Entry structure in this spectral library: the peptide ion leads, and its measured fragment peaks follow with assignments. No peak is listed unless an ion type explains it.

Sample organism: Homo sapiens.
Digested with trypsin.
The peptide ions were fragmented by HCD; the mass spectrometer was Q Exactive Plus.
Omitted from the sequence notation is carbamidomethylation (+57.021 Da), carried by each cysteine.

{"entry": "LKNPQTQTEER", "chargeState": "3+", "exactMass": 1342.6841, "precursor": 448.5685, "mz_array": [101.071, 102.055, 112.087, 158.092, 175.119, 242.186, 304.161, 340.158, 356.228, 433.204, 494.735, 534.250, 615.807, 662.314, 763.360, 988.458], "intensity_array": [37, 18, 10, 10, 79, 37, 17, 9, 28, 12, 11, 100, 16, 30, 59, 11], "ann": ["immonium Q", "immonium E", "immonium R-NH3", "y1-NH3", "y1", "b2", "y2", "internal NPQ", "b3", "y3", "y8(2+)", "y4", "y10(2+)", "y5", "y6", "y8"]}
Certainty: confident, 99%

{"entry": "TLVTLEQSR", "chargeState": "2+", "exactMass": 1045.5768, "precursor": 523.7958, "mz_array": [74.060, 84.045, 86.097, 101.071, 102.055, 173.128, 175.119, 183.112, 185.165, 187.144, 201.123, 213.160, 215.138, 258.108, 262.150, 296.195, 314.208, 373.182, 390.209, 397.245, 407.723, 519.251, 632.334, 715.367, 716.358, 733.382, 814.441, 815.427, 832.451], "intensity_array": [4, 3, 14, 6, 3, 4, 6, 1, 2, 100, 7, 2, 67, 2, 3, 3, 5, 2, 8, 2, 2, 13, 19, 1, 2, 52, 3, 2, 49], "ann": ["a1", "immonium E-H2O", "immonium L/I", "immonium Q", "immonium E", "internal VT-CO", "y1", "internal VT-H2O", "internal LV-CO", "a2", "internal VT", "internal LV", "b2", "internal EQ", "y2", "b3-H2O", "b3", "y3-NH3", "y3", "b4-H2O", "y7-H2O(2+)", "y4", "y5", "y6-H2O", "y6-NH3", "y6", "y7-H2O", "y7-NH3", "y7"]}
Certainty: confident, 99%

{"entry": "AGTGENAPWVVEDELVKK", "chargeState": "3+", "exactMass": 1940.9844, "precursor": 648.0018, "mz_array": [141.065, 141.101, 147.113, 159.076, 159.091, 169.097, 187.071, 198.087, 201.123, 202.118, 212.101, 216.097, 226.082, 229.118, 230.112, 243.133, 244.092, 256.144, 257.196, 269.124, 275.207, 284.138, 301.114, 358.163, 372.151, 374.277, 383.207, 398.166, 480.274, 487.200, 487.363, 512.210, 529.806, 583.245, 601.253, 616.407, 671.375, 680.298, 706.886, 731.428, 763.915, 842.465, 856.400, 856.945, 860.473, 866.378, 884.384, 959.542, 965.456, 1058.608, 1244.687, 1341.743], "intensity_array": [14, 4, 32, 46, 78, 4, 19, 7, 15, 7, 7, 5, 7, 8, 23, 4, 5, 19, 4, 13, 41, 47, 35, 6, 13, 16, 22, 7, 25, 5, 5, 15, 5, 41, 4, 13, 62, 14, 27, 22, 13, 8, 5, 19, 78, 35, 14, 100, 18, 39, 16, 56], "ann": ["internal GT-H2O", "internal AP-CO", "y1", "internal GT", "immonium W", "internal AP", "internal GE", "internal GTG-H2O", "internal VE-CO", "a3", "b3-H2O", "internal GTG", "internal EN-H2O", "internal VE", "b3", "internal EL", "internal EN", "internal PW-CO", "y2-H2O", "b4-H2O", "y2", "internal PW", "internal GEN", "internal DEL", "internal GENA", "y3", "internal PWV", "b5-H2O", "y8(2+)", "internal EDEL", "y4", "b6-H2O", "y9(2+)", "b7-H2O", "b7", "y5", "y11(2+)", "b8-H2O", "y12(2+)", "y6", "y13(2+)", "y7-H2O", "a9", "y15(2+)", "y7", "b9-H2O", "b9", "y8", "b10-H2O", "y9", "y10", "y11"]}
Certainty: confident, 99%

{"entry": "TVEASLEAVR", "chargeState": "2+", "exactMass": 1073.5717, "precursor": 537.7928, "mz_array": [84.045, 86.097, 102.055, 143.117, 171.113, 173.128, 175.119, 201.123, 330.164, 345.225, 474.266, 674.378, 745.420, 856.462, 874.461], "intensity_array": [14, 74, 9, 3, 3, 100, 16, 34, 3, 4, 8, 12, 14, 3, 31], "ann": ["immonium E-H2O", "immonium L/I", "immonium E", "internal AV-CO", "internal AV", "a2", "y1", "b2", "b3", "y3", "y4", "y6", "y7", "y8-H2O", "y8"]}
Certainty: confident, 99%

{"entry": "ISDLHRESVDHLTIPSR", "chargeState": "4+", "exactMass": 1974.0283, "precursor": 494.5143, "mz_array": [173.128, 175.119, 180.103, 201.124, 342.178, 359.203, 412.242, 472.290, 553.968, 573.335, 576.784, 592.310, 621.323, 645.315, 686.419, 1152.553], "intensity_array": [22, 41, 4, 18, 9, 55, 19, 27, 17, 100, 15, 19, 85, 7, 35, 6], "ann": ["a2", "y1", "y3(2+)", "b2", "y3-NH3", "y3", "y7(2+)", "y4", "y14(3+)", "y5", "b10(2+)", "y15(3+)", "y16(3+)", "b11(2+)", "y6", "b10"]}
Certainty: confident, 99%

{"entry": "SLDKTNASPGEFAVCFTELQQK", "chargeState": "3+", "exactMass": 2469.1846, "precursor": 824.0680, "mz_array": [173.128, 183.112, 186.087, 201.123, 216.097, 242.149, 257.159, 258.144, 260.106, 275.170, 284.123, 385.221, 386.204, 403.233, 405.176, 431.190, 502.228, 516.316, 645.359, 730.371, 746.409, 799.393, 817.399, 893.466, 963.448, 1053.506, 1100.526, 1152.570, 1223.604, 1318.619, 1417.710], "intensity_array": [47, 8, 10, 28, 12, 12, 9, 32, 10, 27, 65, 11, 34, 14, 10, 13, 13, 40, 36, 15, 88, 29, 74, 63, 16, 100, 54, 57, 27, 12, 14], "ann": ["a2", "b2-H2O", "internal NA", "b2", "internal TN", "internal LQ", "y2-H2O", "y2-NH3", "internal VC", "y2", "internal PGE", "y3-H2O", "y3-NH3", "y3", "internal GEFA", "internal PGEF", "internal PGEFA", "y4", "y5", "b7", "y6", "b8-H2O", "b8", "y7", "y17(2+)", "y8", "b11", "y9", "y10", "b13", "b14"]}
Certainty: confident, 99%